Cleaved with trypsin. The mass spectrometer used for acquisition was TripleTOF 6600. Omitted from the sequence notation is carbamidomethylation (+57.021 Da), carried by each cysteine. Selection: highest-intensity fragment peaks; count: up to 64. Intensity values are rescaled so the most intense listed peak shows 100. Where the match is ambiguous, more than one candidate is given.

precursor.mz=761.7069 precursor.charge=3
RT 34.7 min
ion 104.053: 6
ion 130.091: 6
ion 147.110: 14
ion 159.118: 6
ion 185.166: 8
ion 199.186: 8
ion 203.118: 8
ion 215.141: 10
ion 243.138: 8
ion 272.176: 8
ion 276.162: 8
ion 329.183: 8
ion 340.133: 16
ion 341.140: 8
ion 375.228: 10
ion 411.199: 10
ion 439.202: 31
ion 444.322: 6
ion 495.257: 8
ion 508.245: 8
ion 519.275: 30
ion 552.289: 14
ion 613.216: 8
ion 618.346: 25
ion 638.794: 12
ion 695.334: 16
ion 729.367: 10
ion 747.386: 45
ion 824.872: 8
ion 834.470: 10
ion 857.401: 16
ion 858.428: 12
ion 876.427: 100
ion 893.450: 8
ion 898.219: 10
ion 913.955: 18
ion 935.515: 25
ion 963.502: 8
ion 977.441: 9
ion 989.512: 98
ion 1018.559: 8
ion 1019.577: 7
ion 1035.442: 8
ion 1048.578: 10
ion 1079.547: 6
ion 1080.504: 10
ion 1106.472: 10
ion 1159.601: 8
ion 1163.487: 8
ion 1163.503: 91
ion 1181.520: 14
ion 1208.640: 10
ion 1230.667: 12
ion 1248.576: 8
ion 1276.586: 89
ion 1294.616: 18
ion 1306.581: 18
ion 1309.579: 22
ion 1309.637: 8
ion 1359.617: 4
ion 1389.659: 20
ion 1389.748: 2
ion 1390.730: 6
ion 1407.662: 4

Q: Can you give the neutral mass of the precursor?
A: 2282.099 Da, obtained as 3 × (m/z − 1.00728).

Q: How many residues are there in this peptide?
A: It contains 21 residues.

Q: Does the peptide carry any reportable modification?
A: The answer is no.

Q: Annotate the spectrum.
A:
* 104.053 = imm. M
* 147.110 = y1
* 340.133 = b3-H2O
* 375.228 = y3
* 439.202 = b4-H2O
* 495.257 = y9(2+)
* 519.275 = y5
* 552.289 = b5-H2O
* 618.346 = y6
* 638.794 = b12-H2O(2+)
* 695.334 = b13-H2O(2+)
* 729.367 = y7-H2O
* 747.386 = y7
* 857.401 = y16(2+)
* 858.428 = y8-H2O
* 876.427 = y8
* 913.955 = y17(2+)
* 963.502 = y18(2+)
* 989.512 = y9
* 1035.442 = b9-H2O
* 1106.472 = b10-H2O
* 1159.601 = y11
* 1163.503 = b11-H2O
* 1181.520 = b11
* 1230.667 = y12
* 1276.586 = b12-H2O
* 1294.616 = b12
* 1389.659 = b13-H2O
* 1407.662 = b13

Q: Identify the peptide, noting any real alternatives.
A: EPMVIGHECAGIIEEVGSEVK
Conf.: firm, 99%

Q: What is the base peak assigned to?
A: You are looking at y8 at m/z 876.427, which corresponds to the last 8 residues (EEVGSEVK), charge 1+.

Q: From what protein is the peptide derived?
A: Sorbitol dehydrogenase (CEY00_Acc28008, A0A2R6PM34), residues 68 to 88.